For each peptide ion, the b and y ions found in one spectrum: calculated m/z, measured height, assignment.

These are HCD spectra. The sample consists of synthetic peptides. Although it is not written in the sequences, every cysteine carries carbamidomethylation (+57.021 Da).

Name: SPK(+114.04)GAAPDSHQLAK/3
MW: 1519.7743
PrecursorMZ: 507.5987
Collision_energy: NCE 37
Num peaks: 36
147.113 57 y1
185.092 27 b2
214.119 1 b3^2
218.150 37 y2
278.148 2 b5^2
298.679 23 y5^2
313.666 2 b6^2
331.234 19 y3
342.195 52 y6^2
362.193 1 b7^2
399.709 5 y7^2
419.706 2 b8^2
427.230 89 b3
448.235 100 y8^2
459.293 35 y4
483.754 18 y9^2
484.251 16 b4
519.272 4 y10^2
531.752 9 b10^2
547.783 11 y11^2
555.289 28 b5
595.781 14 b11^2
596.352 23 y5
626.326 49 b6
668.852 4 y12^2
683.383 39 y6
717.378 2 y13^2
723.378 2 b7
798.410 39 y7
838.405 13 b8
895.463 52 y8
925.437 5 b9
966.500 9 y9
1037.537 2 y10
1062.496 2 b10
1094.559 5 y11

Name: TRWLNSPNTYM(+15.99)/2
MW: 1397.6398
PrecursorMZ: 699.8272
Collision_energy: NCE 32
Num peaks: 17
166.053 100 y1
258.156 16 b2
329.117 49 y2
379.701 2 b6^2
430.164 6 y3
444.235 7 b3
485.249 3 b8^2
535.773 12 b9^2
544.207 1 y4
557.319 21 b4
641.260 21 y5
671.362 40 b5
758.394 57 b6
855.447 2 b7
969.490 34 b8
1070.538 31 b9
1233.601 13 b10

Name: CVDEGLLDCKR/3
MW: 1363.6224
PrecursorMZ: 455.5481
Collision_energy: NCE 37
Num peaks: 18
175.119 45 y1
260.106 11 b2
289.639 5 y4^2
303.214 10 y2
346.181 15 y5^2
375.133 10 b3
402.723 7 y6^2
431.234 12 y7^2
463.245 71 y3
495.755 3 y8^2
504.176 2 b4
553.269 4 y9^2
578.271 100 y4
691.356 91 y5
804.440 11 y6
861.461 36 y7
990.504 4 y8
1105.531 3 y9

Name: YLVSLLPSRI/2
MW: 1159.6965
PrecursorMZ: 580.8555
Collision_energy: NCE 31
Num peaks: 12
277.155 96 b2
375.235 2 y3
376.223 11 b3
463.255 9 b4
472.288 100 y4
576.339 6 b5
585.372 60 y5
689.423 1 b6
698.456 39 y6
785.488 93 y7
884.556 78 y8
997.640 3 y9

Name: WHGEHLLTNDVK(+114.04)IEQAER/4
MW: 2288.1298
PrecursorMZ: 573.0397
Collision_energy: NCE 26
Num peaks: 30
175.119 13 y1
304.162 8 y2
316.654 6 y5^2
324.146 30 b2
373.196 11 y6^2
375.199 25 y3
380.680 23 b6^2
437.222 17 b7^2
487.746 7 b8^2
494.265 45 y7^2
503.257 34 y4
515.592 20 b12^3
543.799 12 y8^2
544.767 41 b9^2
553.286 12 b13^3
601.312 7 y9^2
602.281 100 b10^2
632.300 91 y5
647.268 20 b5
651.815 56 b11^2
656.004 15 y16^3
658.334 7 y10^2
701.691 16 y17^3
708.857 45 y11^2
745.384 90 y6
760.353 12 b6
765.400 24 y12^2
772.884 32 b12^2
873.437 8 b7
987.522 24 y7

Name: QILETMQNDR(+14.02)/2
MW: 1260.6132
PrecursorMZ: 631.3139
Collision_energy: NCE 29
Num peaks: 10
189.135 12 y1
242.150 24 b2
355.234 3 b3
418.204 10 y3
546.263 18 y4
677.304 33 y5
778.351 62 y6
907.394 50 y7
1020.478 100 y8
1133.562 4 y9

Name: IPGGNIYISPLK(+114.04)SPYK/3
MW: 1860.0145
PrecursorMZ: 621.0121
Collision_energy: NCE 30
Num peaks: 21
147.113 10 y1
211.144 6 b2
310.176 3 y2
368.703 1 y5^2
407.229 13 y3
425.245 2 y6^2
439.230 31 b5
473.771 92 y7^2
494.261 27 y4
517.287 28 y8^2
552.314 61 b6
715.377 74 b7
736.399 38 y5
828.461 22 b8
849.483 25 y6
874.473 19 y15^2
915.493 6 b9
946.536 100 y7
1033.568 62 y8
1146.652 13 y9
1309.715 4 y10

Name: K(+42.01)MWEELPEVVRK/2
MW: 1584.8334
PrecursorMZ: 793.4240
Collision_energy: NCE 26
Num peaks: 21
147.113 1 y1
302.153 42 b2
303.214 10 y2
402.282 7 y3
488.233 24 b3
501.351 6 y4
617.275 17 b4
630.393 4 y5
642.851 33 y10^2
708.371 9 y11^2
720.371 4 b11^2
727.446 100 y6
746.318 19 b5
840.530 32 y7
859.402 21 b6
969.573 37 y8
1085.497 1 b8
1098.615 42 y9
1184.566 2 b9
1284.695 79 y10
1415.735 11 y11

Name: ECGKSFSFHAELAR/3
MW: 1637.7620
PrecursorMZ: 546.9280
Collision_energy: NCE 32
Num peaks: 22
175.119 11 y1
246.156 4 y2
290.081 6 b2
348.693 45 y6^2
359.240 14 y3
422.227 7 y7^2
465.743 9 y8^2
488.283 33 y4
539.277 14 y9^2
559.320 100 y5
576.251 2 b10^2
582.793 46 y10^2
646.841 9 y11^2
675.352 34 y12^2
696.379 34 y6
755.367 5 y13^2
796.329 2 b7
843.447 8 y7
930.479 14 y8
943.398 4 b8
1077.548 6 y9
1164.580 7 y10

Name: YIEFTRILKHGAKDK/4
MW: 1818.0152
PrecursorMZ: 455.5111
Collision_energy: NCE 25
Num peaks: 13
147.113 5 y1
277.155 7 b2
328.180 11 y6^2
471.949 7 y12^3
505.311 2 y9^2
514.963 100 y13^3
518.293 6 y5
552.658 41 y14^3
558.310 1 b14^3
633.886 1 y11^2
655.352 3 y6
707.420 3 y12^2
771.941 2 y13^2